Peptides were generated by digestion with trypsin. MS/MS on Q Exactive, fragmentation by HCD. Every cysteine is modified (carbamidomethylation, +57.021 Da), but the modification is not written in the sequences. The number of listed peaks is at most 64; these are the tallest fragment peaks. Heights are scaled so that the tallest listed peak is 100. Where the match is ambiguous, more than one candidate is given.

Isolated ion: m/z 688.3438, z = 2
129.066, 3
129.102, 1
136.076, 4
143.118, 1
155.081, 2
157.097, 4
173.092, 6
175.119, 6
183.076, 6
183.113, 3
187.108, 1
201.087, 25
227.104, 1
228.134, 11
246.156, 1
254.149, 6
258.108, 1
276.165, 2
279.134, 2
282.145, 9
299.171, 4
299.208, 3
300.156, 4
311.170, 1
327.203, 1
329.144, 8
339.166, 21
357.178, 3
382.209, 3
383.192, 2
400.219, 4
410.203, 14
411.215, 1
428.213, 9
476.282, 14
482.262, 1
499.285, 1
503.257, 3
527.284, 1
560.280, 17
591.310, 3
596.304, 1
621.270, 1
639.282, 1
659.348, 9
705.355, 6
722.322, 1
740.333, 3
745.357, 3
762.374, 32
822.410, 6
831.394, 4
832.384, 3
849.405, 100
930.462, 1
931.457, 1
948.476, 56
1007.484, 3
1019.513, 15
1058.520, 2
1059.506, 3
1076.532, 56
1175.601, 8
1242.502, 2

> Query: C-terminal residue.
Arginine [R].

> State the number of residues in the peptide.
The peptide is 14 residues long.

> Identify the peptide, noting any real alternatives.
EAVGAVSGNDSLTR
Confidence: 0.99
Runners-up: -

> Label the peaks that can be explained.
175.12: y1
276.17: y2
476.28: y4
591.31: y5
705.36: y6
762.37: y7
849.41: y8
948.48: y9
1019.51: y10
1076.53: y11
1175.60: y12
201.09: b2
300.16: b3
357.18: b4
428.21: b5
527.28: b6
831.39: y8-H2O
832.38: y8-NH3
930.46: y9-H2O
931.46: y9-NH3
1058.52: y11-H2O
1059.51: y11-NH3
183.08: b2-H2O
282.15: b3-H2O
339.17: b4-H2O
410.20: b5-H2O
596.30: b7-H2O
173.09: a2
400.22: a5
499.29: a6
129.07: GA internal
129.10: VG-CO internal
157.10: VG internal
187.11: VS internal
228.13: AVG internal
299.17: AVGA internal
327.20: VGAV internal